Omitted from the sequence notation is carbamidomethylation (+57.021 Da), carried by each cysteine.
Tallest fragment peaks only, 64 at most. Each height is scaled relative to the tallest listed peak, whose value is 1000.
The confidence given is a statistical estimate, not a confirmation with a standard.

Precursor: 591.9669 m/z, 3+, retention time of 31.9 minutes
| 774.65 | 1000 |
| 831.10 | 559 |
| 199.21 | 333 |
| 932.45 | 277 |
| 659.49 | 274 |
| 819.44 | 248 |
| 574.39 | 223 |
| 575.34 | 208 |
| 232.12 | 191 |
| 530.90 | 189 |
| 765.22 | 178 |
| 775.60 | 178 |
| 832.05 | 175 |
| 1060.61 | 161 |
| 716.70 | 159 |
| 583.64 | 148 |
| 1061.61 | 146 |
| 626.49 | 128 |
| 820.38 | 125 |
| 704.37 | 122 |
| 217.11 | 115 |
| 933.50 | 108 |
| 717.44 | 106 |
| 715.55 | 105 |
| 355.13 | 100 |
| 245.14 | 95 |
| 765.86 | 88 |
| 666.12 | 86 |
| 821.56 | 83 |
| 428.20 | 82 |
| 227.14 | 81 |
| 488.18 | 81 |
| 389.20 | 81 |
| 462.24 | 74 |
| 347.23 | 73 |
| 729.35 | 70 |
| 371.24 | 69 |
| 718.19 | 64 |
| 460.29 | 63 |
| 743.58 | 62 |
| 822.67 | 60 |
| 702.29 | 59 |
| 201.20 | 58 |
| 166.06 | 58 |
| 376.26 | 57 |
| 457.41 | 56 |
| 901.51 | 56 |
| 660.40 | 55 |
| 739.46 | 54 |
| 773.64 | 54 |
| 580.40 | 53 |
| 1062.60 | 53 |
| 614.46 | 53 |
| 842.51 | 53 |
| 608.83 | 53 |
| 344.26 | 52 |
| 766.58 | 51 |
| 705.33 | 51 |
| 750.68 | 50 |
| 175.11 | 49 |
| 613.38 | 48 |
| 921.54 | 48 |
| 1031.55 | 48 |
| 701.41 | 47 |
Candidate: IIDDTGVKIDIEDDGR 0.99
Molecular formula: C74H124N20O30; Monoisotopic mass: 1772.8792 Da; Error: -0.2 ppm; Bonds covered: 14 of 15; Measured neutral mass: 1772.879 Da; Residues whose order the peaks leave open: I11-E12
Fragment ions: 175.11 y1, 199.21 a2, 227.14 b2, 232.12 y2, 347.23 y3, 457.41 b4, 462.24 y4, 530.90 y9++, 580.40 y10++, 608.83 y11++, 659.49 y12++, 704.37 y6, 705.33 y6 iso1, 716.70 y13++, 774.65 y14++, 819.44 y7, 820.38 y7 iso1, 831.10 y15++, 842.51 b8, 932.45 y8, 933.50 y8 iso1, 1060.61 y9

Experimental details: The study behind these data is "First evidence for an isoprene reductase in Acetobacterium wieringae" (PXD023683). Experimental condition: organism: enrichment culture (Acetobacterium wieringae and Comamonas sp.); material: cells; medium: H2/bicarbonate minimal medium; treatment: isoprene; time: 10 days. The digestion used trypsin. Data were collected with HCD fragmentation on Orbitrap Fusion Lumos. Fragment m/z values are accurate only to about 0.5.